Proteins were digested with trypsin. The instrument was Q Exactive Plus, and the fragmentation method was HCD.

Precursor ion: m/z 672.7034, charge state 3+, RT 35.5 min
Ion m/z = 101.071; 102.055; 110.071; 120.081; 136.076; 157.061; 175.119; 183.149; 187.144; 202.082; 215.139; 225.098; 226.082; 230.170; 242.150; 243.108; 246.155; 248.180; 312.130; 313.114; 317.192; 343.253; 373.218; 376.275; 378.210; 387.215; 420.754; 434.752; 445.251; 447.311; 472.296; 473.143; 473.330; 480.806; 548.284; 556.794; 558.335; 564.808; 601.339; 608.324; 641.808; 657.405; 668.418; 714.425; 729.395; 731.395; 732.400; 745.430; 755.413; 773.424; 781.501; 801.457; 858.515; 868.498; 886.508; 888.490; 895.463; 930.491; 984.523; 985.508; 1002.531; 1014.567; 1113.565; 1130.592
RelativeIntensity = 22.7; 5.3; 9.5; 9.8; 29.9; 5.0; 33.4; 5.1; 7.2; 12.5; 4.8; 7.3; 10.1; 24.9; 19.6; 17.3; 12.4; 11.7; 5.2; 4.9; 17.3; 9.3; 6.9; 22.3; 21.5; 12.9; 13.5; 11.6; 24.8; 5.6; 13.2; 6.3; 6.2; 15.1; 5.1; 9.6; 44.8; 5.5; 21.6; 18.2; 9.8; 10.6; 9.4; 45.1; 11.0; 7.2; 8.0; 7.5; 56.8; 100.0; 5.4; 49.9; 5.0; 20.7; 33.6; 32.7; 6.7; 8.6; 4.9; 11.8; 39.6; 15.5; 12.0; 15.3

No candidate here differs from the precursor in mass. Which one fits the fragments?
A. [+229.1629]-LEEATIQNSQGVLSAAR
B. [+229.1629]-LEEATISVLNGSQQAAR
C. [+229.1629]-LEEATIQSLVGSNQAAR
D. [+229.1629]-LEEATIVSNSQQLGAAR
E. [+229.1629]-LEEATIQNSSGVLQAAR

[+229.1629]-LEEATIQNSSGVLQAAR (E).

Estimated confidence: very strong
Ions assigned: 101.07: immonium Q; 102.06: immonium E; 175.12: y1; 187.14: int TI-CO; 202.08: int NS; 215.14: int TI; 230.17: whole tag; 242.15: int IQ; 243.11: int QN; 246.16: y2; 317.19: y3; 343.25: b1; 445.25: y4; 472.30: b2; 556.79: y11-H2O++; 558.34: y5; 601.34: b3; 657.41: y6; 714.43: y7; 745.43: a5; 755.41: b5-H2O; 773.42: b5; 801.46: y8; 858.52: a6; 868.50: b6-H2O; 886.51: b6; 888.49: y9; 984.52: y10-H2O; 985.51: y10-NH3; 1002.53: y10; 1014.57: b7; 1113.57: y11-NH3; 1130.59: y11